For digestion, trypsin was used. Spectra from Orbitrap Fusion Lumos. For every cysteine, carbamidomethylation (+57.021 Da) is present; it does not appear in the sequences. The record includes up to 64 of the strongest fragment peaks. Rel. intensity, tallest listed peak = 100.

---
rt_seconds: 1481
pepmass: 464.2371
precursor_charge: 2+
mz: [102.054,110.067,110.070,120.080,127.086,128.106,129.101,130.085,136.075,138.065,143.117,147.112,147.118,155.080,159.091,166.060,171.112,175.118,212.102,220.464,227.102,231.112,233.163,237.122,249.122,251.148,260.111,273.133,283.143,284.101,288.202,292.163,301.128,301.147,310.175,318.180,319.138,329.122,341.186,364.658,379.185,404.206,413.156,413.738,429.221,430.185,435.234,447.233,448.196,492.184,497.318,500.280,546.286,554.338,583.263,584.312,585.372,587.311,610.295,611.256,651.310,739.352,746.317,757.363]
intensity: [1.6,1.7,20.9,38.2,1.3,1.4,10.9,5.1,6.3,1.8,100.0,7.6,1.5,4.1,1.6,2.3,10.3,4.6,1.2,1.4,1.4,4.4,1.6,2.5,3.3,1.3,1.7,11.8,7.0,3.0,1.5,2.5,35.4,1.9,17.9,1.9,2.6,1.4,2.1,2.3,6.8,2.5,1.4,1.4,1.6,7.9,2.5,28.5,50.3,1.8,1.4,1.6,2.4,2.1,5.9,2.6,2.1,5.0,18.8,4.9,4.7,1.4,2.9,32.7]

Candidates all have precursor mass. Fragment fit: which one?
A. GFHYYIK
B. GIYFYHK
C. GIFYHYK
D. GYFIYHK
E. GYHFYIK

C.

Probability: 99%
Assigned peaks: H immonium 110.070, F immonium 120.080, y1-18 129.101, y1-17 130.085, Y immonium 136.075, a2 143.117, y1 147.112, b2 171.112, internal YH-28 273.133, y2-18 292.163, internal YH 301.128, y2 310.175, b3 318.180, y5(2+) 379.185, y3-18 429.221, y3 447.233, internal FYH 448.196, y4 610.295, internal FYHY 611.256, y5 757.363